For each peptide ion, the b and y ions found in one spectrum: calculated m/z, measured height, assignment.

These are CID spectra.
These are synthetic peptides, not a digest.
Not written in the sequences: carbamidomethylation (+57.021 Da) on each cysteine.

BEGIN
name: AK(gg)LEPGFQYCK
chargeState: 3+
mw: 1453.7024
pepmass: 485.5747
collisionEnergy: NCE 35
mass 147.113 relInt 3 ion y1
mass 157.595 relInt 1 ion b2^2+
mass 235.607 relInt 2 ion y3^2+
mass 278.658 relInt 1 ion b4^2+
mass 299.636 relInt 20 ion y4^2+
mass 307.143 relInt 5 ion y2
mass 314.182 relInt 12 ion b2
mass 327.184 relInt 4 ion b5^2+
mass 355.695 relInt 15 ion b6^2+
mass 373.171 relInt 39 ion y5^2+
mass 401.681 relInt 4 ion y6^2+
mass 427.266 relInt 11 ion b3
mass 429.229 relInt 97 ion b7^2+
mass 450.208 relInt 86 ion y7^2+
mass 470.207 relInt 83 ion y3
mass 493.259 relInt 6 ion b8^2+
mass 514.729 relInt 5 ion y8^2+
mass 556.309 relInt 46 ion b4
mass 571.271 relInt 13 ion y9^2+
mass 574.790 relInt 5 ion b9^2+
mass 598.265 relInt 100 ion y4
mass 653.362 relInt 3 ion b5
mass 654.806 relInt 55 ion b10^2+
mass 692.340 relInt 3 ion y10^2+
mass 710.383 relInt 34 ion b6
mass 745.334 relInt 11 ion y5
mass 802.355 relInt 7 ion y6
mass 857.452 relInt 8 ion b7
mass 899.408 relInt 5 ion y7
END

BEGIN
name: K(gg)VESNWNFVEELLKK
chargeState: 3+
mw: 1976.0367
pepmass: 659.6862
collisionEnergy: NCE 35
mass 275.208 relInt 4 ion y2
mass 279.648 relInt 3 ion b4^2+
mass 342.214 relInt 17 ion b2
mass 380.234 relInt 1 ion y6^2+
mass 388.292 relInt 4 ion y3
mass 429.768 relInt 12 ion y7^2+
mass 471.256 relInt 13 ion b3
mass 486.730 relInt 7 ion b7^2+
mass 501.376 relInt 8 ion y4
mass 503.303 relInt 14 ion y8^2+
mass 558.288 relInt 4 ion b4
mass 560.324 relInt 21 ion y9^2+
mass 609.799 relInt 3 ion b9^2+
mass 630.419 relInt 13 ion y5
mass 672.331 relInt 12 ion b5
mass 674.320 relInt 2 ion b10^2+
mass 710.385 relInt 8 ion y11^2+
mass 738.841 relInt 7 ion b11^2+
mass 753.901 relInt 45 ion y12^2+
mass 759.461 relInt 47 ion y6
mass 795.383 relInt 3 ion b12^2+
mass 818.422 relInt 100 ion y13^2+
mass 851.925 relInt 3 ion b13^2+
mass 858.410 relInt 59 ion b6
mass 867.957 relInt 16 ion y14^2+
mass 915.973 relInt 2 ion b14^2+
mass 972.453 relInt 16 ion b7
mass 1005.598 relInt 21 ion y8
mass 1119.522 relInt 16 ion b8
mass 1218.590 relInt 1 ion b9
mass 1305.720 relInt 1 ion y10
mass 1589.759 relInt 1 ion b12
mass 1702.844 relInt 1 ion b13
END

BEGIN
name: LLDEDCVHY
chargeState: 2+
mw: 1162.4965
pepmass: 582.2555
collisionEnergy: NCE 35
mass 182.081 relInt 1 ion y1
mass 227.175 relInt 18 ion b2
mass 319.140 relInt 8 ion y2
mass 342.202 relInt 7 ion b3
mass 418.208 relInt 3 ion y3
mass 469.171 relInt 4 ion y7^2+
mass 471.245 relInt 5 ion b4
mass 491.719 relInt 9 ion b8^2+
mass 525.714 relInt 6 ion y8^2+
mass 693.266 relInt 14 ion y5
mass 822.309 relInt 13 ion y6
mass 845.371 relInt 3 ion b7
mass 937.336 relInt 100 ion y7
mass 982.430 relInt 2 ion b8
mass 1050.420 relInt 4 ion y8
END